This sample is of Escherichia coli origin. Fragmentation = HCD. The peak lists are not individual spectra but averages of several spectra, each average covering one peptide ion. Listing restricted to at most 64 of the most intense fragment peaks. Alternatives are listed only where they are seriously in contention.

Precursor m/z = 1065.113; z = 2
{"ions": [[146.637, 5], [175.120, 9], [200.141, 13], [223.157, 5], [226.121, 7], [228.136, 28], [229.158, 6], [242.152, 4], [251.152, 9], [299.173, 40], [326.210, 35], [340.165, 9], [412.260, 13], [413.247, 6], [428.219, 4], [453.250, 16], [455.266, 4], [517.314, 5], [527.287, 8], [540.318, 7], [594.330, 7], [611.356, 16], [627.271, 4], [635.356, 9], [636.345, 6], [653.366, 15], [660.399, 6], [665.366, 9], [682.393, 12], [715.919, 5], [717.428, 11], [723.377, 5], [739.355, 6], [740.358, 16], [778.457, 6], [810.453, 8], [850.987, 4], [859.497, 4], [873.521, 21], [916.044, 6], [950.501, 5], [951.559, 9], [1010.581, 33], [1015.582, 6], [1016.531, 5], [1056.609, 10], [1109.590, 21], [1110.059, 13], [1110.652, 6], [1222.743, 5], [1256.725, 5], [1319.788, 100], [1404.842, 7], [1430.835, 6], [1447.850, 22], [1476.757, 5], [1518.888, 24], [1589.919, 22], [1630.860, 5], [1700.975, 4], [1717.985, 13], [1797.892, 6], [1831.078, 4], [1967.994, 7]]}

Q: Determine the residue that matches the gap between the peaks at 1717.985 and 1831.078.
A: That is a gap of 113.093, so it matches leucine or isoleucine (L/I) (residue mass 113.084).

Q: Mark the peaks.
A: 175.120 y1 +R, 517.314 y4 +TLQ, 717.428 y6 +SL, 873.521 y8 +GV, 1010.581 y9 +H, 1222.743 y11 +LV, 1319.788 y12 +P, 660.399 y12²⁺, 1447.850 y13 +Q, 1518.888 y14 +A, 1589.919 y15 +A, 1717.985 y16 +Q, 859.497 y16²⁺, 1831.078 y17 +L, 916.044 y17²⁺, 951.559 y18²⁺ +A, 228.136 b2 +NI, 299.173 b3 +A, 412.260 b4 +L, 540.318 b5 +Q, 611.356 b6 +A, 682.393 b7 +A, 810.453 b8 +Q, 1256.725 b12, 1430.835 y13-NH3, 715.919 y13-NH3²⁺, 850.987 y16-NH3²⁺, 594.330 b6-NH3, 665.366 b7-NH3, 200.141 a2, 1056.609 precursor-NH3²⁺, 226.121 int QP, 242.152 int LQ

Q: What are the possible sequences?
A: NIALQAAQPLVHGVSLTLQR
Assignment confidence: firm, 99%
Lower-ranked matches: none in contention